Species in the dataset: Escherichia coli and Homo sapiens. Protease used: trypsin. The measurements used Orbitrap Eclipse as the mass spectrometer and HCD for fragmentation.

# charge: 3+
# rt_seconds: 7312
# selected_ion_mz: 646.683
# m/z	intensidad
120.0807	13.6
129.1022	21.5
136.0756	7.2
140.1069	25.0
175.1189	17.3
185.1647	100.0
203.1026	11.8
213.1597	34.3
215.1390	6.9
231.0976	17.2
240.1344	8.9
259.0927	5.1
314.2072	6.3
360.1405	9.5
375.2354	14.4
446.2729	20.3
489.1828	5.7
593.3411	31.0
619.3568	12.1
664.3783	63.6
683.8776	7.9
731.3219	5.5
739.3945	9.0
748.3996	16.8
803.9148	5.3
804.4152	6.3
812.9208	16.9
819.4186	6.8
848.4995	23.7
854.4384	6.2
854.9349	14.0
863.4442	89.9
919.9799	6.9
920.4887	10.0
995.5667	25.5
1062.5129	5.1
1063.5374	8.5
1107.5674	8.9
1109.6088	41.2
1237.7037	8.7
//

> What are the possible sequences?
VITEEEKNFK(prop)AFASLR (prob. 0.90)

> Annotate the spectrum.
imm(F) = 120.0807 | y1 = 175.1189 | a2 = 185.1647 | internal-TE-CO = 203.1026 | b2 = 213.1597 | internal-IT = 215.1390 | internal-TE = 231.0976 | internal-EE = 259.0927 | b3 = 314.2072 | internal-TEE = 360.1405 | y3 = 375.2354 | y4 = 446.2729 | internal-TEEE = 489.1828 | y5 = 593.3411 | y10++ = 619.3568 | y6 = 664.3783 | y11++ = 683.8776 | y12-H2O++ = 739.3945 | y12++ = 748.3996 | y13-H2O++ = 803.9148 | y13-H2O++ isotope = 804.4152 | y13++ = 812.9208 | y7 = 848.4995 | y14-H2O++ = 854.4384 | y14-NH3++ = 854.9349 | y14++ = 863.4442 | y15++ = 919.9799 | y15++ isotope = 920.4887 | y8 = 995.5667 | y9 = 1109.6088 | y10 = 1237.7037

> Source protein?
Large ribosomal subunit protein eL13 (RPL13, P26373, Homo sapiens), residues 168 to 183.